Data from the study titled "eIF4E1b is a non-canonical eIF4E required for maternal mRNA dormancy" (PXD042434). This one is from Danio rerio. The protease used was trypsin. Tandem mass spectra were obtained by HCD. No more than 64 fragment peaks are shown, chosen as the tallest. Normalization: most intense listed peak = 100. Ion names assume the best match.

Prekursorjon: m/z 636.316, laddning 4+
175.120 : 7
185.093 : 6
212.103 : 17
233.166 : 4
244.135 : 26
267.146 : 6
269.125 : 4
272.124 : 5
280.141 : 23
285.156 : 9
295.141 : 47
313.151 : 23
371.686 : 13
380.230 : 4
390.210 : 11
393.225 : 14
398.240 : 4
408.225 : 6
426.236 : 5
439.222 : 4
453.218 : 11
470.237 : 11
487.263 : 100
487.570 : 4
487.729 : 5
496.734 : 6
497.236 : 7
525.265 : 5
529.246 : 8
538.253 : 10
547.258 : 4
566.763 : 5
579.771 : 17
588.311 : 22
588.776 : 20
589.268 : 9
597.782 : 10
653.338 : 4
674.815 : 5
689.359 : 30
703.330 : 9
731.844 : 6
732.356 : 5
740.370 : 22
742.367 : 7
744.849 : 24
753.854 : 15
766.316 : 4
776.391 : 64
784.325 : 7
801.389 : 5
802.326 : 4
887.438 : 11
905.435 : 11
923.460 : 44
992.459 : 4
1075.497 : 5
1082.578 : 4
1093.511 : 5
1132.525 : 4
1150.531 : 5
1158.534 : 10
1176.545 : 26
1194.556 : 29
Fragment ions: 175.120 is y1 +R, 390.210 is y4 +GGT, 487.263 is y5 +P, 244.135 is y5++, 588.311 is y6 +T, 689.359 is y7 +T, 776.391 is y8 +S, 923.460 is y9 +F, 280.141 is b3 +AAH, 393.225 is b4 +L, 742.367 is b7 +PHD, 371.686 is b7++, 905.435 is b8 +Y, 453.218 is b8++, 992.459 is b9 +S, 496.734 is b9++, 1093.511 is b10 +T, 547.258 is b10++, 1194.556 is b11 +T, 597.782 is b11++, 674.815 is b13++ +PG, 703.330 is b14++ +G, 753.854 is b15++ +T, 470.237 is y5-NH3, 487.729 is b9-H2O++, 538.253 is b10-H2O++, 1176.545 is b11-H2O, 588.776 is b11-H2O++, 744.849 is b15-H2O++, 801.389 is b16-H2O++, 212.103 is int PGG, 313.151 is int TPGG, 426.236 is int PGGTL, 497.236 is b9++ isotope
Top hit: AAHLPHDYSTTPGGTLFSTTPGGTR (0.99)
Modifications: none | Calculated monoisotopic mass: 2541.2248 Da | Cleavages seen: 17 of 24 | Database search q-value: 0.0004 | Protein's organism: Danio rerio | Termini: one end was not made by the enzyme | Residues the ladder does not order: A1-H3, P5-D7, P12-G13, G22-T24